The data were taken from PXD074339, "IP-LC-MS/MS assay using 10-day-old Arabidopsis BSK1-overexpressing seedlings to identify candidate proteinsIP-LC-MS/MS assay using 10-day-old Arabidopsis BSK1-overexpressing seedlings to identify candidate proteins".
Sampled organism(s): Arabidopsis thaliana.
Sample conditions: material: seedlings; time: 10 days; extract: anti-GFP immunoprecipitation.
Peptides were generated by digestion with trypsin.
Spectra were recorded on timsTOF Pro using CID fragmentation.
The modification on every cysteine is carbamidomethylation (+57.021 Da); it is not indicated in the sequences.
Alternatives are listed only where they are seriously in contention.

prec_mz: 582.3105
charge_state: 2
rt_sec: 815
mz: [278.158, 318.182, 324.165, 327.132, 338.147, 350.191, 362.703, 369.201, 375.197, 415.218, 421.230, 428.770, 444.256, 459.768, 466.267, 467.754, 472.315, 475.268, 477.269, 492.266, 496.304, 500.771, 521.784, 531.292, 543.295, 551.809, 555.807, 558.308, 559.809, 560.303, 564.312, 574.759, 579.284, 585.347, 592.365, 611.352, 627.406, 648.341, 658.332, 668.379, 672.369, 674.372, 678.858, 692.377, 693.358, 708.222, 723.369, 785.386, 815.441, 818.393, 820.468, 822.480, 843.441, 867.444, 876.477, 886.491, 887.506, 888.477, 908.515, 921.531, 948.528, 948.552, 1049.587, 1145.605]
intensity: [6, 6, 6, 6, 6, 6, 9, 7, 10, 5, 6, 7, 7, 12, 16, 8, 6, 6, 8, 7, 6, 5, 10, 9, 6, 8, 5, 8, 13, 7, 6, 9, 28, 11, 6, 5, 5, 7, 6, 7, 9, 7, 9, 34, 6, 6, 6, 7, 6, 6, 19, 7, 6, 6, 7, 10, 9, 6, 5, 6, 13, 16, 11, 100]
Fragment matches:
  278.16 y2
  579.28 y5
  692.38 y6
  820.47 y7
  948.53 y8
  1049.59 y9
  585.35 b5
  815.44 b7
  886.49 b8
  674.37 y6-18
  327.13 b3-17
  668.38 b6-18
Leading candidate: NTQKITEAMK
Confidence: very strong, 99%
Modified residues: none; Mass error: +4.2 ppm; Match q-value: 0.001; Precursor neutral mass: 1162.606 Da